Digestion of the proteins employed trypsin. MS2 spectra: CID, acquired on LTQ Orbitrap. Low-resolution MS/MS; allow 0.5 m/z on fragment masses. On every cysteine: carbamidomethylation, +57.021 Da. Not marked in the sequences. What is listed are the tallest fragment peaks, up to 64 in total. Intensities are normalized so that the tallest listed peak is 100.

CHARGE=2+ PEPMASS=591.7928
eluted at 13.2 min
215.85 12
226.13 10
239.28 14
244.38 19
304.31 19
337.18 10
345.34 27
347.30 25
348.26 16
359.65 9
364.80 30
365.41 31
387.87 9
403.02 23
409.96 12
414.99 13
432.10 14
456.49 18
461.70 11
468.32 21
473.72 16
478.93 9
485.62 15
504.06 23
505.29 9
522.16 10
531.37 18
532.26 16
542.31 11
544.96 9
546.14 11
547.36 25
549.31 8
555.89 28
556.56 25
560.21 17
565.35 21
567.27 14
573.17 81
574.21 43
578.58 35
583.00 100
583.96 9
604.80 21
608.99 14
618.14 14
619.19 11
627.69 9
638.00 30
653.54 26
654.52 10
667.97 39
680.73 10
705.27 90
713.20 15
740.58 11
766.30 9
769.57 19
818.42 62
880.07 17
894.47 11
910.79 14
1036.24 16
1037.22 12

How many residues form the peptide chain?
10 residues long.

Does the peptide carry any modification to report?
No.

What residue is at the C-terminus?
K, that is, lysine.

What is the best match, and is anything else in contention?
1. NSYLSADERK 0.99

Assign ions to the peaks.
p-H2O^2+ (583.00) | y6 (705.27) | y7 (818.42) | b3 (365.41) | b3-H2O (347.30) | y4 (547.36) | b5 (565.35) | y3 (432.10) | y7^2+ (409.96) | a3 (337.18)

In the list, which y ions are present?
y3, y4, y6 and y7.